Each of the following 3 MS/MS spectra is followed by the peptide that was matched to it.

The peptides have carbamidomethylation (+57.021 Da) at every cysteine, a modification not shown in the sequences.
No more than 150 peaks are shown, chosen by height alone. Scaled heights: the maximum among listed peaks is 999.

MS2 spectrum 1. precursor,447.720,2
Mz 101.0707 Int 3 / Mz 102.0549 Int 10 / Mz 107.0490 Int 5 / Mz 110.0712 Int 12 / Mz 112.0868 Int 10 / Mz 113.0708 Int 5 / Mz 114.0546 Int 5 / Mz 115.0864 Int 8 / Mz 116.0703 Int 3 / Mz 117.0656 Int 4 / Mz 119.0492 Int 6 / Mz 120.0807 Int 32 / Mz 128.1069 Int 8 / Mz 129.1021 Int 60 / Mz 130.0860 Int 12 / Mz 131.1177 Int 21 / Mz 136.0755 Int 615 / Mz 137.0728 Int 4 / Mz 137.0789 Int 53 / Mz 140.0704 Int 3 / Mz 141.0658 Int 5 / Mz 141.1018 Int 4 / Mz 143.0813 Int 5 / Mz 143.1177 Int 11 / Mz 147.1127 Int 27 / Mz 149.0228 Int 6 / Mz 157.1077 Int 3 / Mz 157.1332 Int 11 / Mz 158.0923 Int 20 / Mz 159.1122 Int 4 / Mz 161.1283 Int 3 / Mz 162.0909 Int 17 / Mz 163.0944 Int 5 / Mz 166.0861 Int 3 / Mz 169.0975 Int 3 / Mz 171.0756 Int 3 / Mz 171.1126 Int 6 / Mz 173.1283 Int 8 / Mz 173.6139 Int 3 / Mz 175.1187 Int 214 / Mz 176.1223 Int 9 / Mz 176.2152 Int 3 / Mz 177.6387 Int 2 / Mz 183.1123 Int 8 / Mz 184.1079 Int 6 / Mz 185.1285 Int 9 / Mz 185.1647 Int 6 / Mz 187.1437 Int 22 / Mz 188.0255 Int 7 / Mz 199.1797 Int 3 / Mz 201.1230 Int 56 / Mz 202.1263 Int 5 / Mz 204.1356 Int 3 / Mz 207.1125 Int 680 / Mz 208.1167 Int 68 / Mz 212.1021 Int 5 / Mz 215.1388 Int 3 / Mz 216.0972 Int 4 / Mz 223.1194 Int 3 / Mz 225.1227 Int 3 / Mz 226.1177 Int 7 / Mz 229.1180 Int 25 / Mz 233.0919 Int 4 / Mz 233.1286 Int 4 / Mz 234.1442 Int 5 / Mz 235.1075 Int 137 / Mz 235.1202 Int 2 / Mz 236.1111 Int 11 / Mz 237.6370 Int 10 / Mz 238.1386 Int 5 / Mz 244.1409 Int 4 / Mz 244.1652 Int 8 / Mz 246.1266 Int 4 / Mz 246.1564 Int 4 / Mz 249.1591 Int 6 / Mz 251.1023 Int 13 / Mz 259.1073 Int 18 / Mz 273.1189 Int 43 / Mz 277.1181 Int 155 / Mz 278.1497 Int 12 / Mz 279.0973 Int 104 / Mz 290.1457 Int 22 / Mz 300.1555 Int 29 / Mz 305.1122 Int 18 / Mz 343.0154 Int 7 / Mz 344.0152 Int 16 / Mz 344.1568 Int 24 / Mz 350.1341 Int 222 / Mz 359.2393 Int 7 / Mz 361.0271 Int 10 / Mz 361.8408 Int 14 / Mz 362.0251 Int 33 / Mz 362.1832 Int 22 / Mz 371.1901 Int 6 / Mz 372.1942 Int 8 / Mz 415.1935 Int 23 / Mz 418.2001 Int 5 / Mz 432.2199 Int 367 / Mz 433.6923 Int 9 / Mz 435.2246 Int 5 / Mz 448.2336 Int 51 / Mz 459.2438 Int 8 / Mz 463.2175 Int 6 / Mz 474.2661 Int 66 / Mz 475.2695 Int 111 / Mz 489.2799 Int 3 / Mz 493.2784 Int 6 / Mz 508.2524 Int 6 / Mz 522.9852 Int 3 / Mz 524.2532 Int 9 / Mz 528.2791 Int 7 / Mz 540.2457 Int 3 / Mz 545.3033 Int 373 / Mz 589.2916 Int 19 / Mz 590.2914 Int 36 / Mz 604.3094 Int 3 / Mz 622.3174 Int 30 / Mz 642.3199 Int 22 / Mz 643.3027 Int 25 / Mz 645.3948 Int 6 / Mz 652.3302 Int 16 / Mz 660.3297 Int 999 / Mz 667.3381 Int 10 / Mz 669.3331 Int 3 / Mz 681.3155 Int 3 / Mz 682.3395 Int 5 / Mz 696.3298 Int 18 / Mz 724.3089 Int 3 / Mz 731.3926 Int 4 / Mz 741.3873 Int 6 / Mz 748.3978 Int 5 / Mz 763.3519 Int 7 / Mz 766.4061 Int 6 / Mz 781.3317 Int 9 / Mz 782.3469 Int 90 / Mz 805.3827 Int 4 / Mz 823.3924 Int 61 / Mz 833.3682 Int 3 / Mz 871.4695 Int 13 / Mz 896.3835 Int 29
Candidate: AYDLAADR
Conf.: almost certain
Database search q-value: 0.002
Measured neutral mass: 893.425 Da
Order taken from the database: none
Peaks accounted for: R-NH3 immonium at 112.09, int(AA-CO) at 115.09, Y immonium at 136.08, Y immonium isotope at 137.08, int(AA) at 143.08, y1-H2O at 157.11, int(LA-CO) at 157.13, y1-NH3 at 158.09, y1 at 175.12, y1 isotope at 176.12, int(LA) at 185.13, int(DL-CO) at 201.12, int(DL-CO) isotope at 202.13, a2 at 207.11, a2 isotope at 208.12, int(DL) at 229.12, b2 at 235.11, b2 isotope at 236.11, int(YD-CO) at 251.10, y2-NH3 at 273.12, int(YD) at 279.10, y2 at 290.15, int(DLA) at 300.16, y3-NH3 at 344.16, b3 at 350.13, int(DLAA) at 371.19, y4-NH3 at 415.19, y4 at 432.22, a4 at 435.22, b4 at 463.22, y5-NH3 at 528.28, y5 at 545.30, y6-H2O at 642.32, y6-NH3 at 643.30, y6 at 660.33, y7-H2O at 805.38, y7 at 823.39

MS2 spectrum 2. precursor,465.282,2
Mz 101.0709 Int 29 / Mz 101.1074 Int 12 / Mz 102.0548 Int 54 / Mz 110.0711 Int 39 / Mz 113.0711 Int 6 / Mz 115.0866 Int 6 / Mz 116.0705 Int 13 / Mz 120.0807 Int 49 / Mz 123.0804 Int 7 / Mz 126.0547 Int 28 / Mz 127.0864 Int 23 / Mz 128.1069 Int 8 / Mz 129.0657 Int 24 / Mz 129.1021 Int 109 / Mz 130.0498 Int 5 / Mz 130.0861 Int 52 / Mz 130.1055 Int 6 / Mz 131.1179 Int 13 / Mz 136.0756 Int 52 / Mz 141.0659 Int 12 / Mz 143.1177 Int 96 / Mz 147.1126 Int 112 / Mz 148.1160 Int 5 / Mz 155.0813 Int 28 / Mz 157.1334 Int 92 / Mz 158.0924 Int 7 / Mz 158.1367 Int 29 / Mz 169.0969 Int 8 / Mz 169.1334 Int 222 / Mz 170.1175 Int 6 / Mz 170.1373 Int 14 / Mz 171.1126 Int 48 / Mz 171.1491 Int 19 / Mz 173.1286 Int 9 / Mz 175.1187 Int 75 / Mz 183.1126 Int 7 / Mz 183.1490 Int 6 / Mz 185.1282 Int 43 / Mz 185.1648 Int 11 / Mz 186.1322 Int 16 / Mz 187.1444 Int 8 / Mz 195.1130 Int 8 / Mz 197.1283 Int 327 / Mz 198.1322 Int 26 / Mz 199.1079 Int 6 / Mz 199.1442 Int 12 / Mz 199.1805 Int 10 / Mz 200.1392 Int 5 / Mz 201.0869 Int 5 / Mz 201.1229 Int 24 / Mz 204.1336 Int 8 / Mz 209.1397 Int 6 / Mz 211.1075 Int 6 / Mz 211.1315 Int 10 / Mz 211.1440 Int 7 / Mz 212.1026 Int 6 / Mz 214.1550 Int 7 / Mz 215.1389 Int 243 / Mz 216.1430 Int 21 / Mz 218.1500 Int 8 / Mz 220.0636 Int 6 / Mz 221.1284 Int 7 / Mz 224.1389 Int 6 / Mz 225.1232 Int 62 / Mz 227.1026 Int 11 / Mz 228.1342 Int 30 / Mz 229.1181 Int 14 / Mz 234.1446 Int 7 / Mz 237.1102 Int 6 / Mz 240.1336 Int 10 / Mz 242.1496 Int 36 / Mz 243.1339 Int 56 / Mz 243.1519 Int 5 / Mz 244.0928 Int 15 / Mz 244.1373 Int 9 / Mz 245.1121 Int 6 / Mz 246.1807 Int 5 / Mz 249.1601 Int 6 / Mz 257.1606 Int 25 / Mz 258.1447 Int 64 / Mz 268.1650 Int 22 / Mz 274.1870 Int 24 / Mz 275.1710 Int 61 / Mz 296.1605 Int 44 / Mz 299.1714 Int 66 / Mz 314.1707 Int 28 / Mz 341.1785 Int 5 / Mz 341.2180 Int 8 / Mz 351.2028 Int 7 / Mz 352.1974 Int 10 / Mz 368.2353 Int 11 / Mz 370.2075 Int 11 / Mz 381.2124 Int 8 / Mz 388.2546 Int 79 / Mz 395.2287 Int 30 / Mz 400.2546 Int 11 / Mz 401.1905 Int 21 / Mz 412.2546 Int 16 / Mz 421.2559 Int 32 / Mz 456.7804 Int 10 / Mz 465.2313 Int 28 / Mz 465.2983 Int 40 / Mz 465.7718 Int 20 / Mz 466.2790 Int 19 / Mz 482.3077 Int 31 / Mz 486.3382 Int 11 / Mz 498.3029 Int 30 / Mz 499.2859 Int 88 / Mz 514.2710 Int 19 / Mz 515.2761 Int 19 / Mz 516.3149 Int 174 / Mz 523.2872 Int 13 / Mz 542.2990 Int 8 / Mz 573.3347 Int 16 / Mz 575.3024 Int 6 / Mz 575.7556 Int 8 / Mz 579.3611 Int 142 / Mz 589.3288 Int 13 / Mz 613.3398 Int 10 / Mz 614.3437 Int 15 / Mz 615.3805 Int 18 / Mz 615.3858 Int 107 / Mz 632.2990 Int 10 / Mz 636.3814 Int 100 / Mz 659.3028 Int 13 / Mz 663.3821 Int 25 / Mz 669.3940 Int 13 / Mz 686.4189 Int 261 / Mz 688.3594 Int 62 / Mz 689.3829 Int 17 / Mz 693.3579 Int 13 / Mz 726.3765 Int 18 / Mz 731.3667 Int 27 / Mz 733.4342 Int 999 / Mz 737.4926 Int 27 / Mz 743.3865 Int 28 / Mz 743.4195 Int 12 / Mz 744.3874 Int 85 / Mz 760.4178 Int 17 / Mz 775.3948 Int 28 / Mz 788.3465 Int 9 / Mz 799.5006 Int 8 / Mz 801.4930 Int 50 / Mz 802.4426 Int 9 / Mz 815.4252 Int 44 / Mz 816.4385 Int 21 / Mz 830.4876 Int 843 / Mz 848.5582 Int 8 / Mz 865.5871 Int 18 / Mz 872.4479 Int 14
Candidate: VPPGPPPLR
Conf.: highly likely
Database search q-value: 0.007
Measured neutral mass: 928.549 Da
Order taken from the database: P6-L8
Peaks accounted for: int(PG-CO) at 127.09, int(PG) at 155.08, y1-NH3 at 158.09, a2 at 169.13, a2 isotope at 170.14, y1 at 175.12, int(PL-CO) at 183.15, int(PP) at 195.11, b2 at 197.13, b2 isotope at 198.13, int(PL) at 211.14, b4 at 351.20, y4 at 482.31, y5 at 579.36, y6 at 636.38, y7 at 733.43, y8 at 830.49
Probably mixed in: ELAVQIQK, charge 2, m/z 464.78; its peaks: y1 at 147.11, b2 at 243.13, y2 at 275.17, b3 at 314.17, y3 at 388.25, y4 at 516.31, y5 at 615.38, y6 at 686.42, y7 at 799.50

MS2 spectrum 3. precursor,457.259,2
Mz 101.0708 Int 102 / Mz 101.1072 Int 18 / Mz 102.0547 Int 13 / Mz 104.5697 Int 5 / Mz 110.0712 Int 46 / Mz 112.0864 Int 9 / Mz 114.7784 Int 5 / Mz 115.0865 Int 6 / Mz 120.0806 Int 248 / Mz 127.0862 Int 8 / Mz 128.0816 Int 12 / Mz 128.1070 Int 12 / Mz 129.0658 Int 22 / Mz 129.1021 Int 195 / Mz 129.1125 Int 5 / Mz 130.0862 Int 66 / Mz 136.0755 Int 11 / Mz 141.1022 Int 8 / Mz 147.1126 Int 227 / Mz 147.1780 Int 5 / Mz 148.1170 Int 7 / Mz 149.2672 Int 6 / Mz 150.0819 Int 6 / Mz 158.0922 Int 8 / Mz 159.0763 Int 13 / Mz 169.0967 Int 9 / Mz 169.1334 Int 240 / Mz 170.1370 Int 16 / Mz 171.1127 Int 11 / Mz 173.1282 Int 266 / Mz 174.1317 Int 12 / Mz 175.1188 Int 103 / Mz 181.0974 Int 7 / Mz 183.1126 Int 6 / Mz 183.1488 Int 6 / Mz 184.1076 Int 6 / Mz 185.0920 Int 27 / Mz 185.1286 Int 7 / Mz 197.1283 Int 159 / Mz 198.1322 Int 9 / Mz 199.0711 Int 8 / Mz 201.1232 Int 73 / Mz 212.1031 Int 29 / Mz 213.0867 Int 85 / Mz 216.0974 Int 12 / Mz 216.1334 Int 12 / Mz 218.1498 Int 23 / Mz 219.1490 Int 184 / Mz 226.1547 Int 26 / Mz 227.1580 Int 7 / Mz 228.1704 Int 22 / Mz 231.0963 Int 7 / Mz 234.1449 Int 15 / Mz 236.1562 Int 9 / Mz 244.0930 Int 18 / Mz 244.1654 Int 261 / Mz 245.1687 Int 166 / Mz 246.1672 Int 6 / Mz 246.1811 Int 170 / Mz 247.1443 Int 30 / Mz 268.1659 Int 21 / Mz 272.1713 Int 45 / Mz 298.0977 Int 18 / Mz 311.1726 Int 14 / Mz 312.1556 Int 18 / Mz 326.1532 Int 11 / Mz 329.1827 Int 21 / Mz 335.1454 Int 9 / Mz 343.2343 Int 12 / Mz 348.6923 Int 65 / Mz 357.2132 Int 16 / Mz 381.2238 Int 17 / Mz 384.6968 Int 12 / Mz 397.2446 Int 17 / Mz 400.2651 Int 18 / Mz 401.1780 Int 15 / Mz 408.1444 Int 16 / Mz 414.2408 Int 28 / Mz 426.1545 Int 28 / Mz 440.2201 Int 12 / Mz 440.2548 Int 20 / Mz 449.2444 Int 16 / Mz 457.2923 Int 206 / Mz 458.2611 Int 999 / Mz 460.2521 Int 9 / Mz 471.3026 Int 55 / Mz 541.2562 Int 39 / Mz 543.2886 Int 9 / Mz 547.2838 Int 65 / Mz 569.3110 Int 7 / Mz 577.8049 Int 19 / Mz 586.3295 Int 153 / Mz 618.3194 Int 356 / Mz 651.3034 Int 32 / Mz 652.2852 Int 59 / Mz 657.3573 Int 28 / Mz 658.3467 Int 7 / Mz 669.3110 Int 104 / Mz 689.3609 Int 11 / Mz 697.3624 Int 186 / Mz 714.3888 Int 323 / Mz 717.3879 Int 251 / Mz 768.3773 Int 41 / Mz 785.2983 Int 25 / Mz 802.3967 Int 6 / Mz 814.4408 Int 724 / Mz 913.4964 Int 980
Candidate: VPVASNQAK
Conf.: highly likely
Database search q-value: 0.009
Measured neutral mass: 912.503 Da
Order taken from the database: N6-Q7
Peaks accounted for: Q immonium at 101.07, K immonium at 101.11, y1-H2O at 129.10, y1-NH3 at 130.09, y1 at 147.11, y1 isotope at 148.12, a2 at 169.13, a2 isotope at 170.14, b2 at 197.13, b2 isotope at 198.13, y2-NH3 at 201.12, y2 at 218.15, int(PVA) at 268.17, y3-NH3 at 329.18, int(ASNQ) at 401.18, y4 at 460.25, y5 at 547.28, y6 at 618.32, y7 at 717.39, y8 at 814.44

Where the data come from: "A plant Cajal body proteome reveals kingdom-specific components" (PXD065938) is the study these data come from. Organism(s): Nicotiana benthamiana. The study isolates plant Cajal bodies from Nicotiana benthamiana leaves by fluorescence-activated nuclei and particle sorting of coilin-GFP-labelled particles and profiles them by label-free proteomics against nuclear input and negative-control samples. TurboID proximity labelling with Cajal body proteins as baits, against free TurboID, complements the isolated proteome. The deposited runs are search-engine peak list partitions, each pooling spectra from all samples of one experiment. Peptides were generated by digestion with trypsin. Multiply charged fragments may be listed at their singly charged m/z, since the data were charge-deconvoluted.